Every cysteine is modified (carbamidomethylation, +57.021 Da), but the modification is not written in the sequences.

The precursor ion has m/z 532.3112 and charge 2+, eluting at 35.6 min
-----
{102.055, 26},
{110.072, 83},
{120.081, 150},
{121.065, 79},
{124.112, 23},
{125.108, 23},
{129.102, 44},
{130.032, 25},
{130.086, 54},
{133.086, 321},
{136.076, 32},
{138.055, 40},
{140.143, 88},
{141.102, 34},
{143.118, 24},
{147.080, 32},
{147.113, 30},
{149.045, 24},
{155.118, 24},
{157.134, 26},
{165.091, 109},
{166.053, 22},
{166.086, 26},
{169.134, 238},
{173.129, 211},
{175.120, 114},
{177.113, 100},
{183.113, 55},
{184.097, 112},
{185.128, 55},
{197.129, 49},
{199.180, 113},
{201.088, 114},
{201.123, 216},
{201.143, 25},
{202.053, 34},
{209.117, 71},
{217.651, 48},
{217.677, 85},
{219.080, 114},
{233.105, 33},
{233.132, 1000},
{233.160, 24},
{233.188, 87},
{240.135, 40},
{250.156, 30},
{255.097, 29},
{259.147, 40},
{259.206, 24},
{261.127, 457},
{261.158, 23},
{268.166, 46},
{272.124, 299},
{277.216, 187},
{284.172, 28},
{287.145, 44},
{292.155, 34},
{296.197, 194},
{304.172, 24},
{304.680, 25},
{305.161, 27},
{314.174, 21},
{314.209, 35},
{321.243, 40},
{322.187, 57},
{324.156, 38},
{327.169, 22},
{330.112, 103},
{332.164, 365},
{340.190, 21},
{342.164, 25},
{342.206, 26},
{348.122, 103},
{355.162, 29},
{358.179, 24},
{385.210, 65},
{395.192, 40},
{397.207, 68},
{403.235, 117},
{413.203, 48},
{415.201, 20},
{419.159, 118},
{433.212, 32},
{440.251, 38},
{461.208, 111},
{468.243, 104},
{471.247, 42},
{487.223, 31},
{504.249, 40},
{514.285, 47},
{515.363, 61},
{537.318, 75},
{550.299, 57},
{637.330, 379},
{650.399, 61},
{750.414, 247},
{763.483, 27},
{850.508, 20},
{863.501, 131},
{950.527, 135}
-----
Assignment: LSLLSK(+100.02)FR
P(correct): 0.98
Theoretical neutral mass: 1062.6073 Da
Error: +0.5 ppm
Intensity explained: 23%
Cleavages seen: 7 of 7
Precursor neutral mass: 1062.608 Da
Peak assignments: y4+ at 637.330; y5+ at 750.414; b2+ at 201.123; a2+ at 173.129; b3-H2O+ at 296.197; F immonium at 120.081; y7+ at 950.527; y6+ at 863.501; y1+ at 175.120; y3+ at 550.299; y2+ at 322.187; b2-H2O+ at 183.113; b3+ at 314.209; y2-NH3+ at 305.161

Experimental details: The sample derives from Mus musculus. Sample conditions: strain: C57BL/6; material: brain tissue; treatment: sham (saline injection); time: 3 days after surgery; extract: succinyllysine-enriched peptides. The peptides come from proteins digested with trypsin. MS/MS on Q Exactive HF, fragmentation by HCD.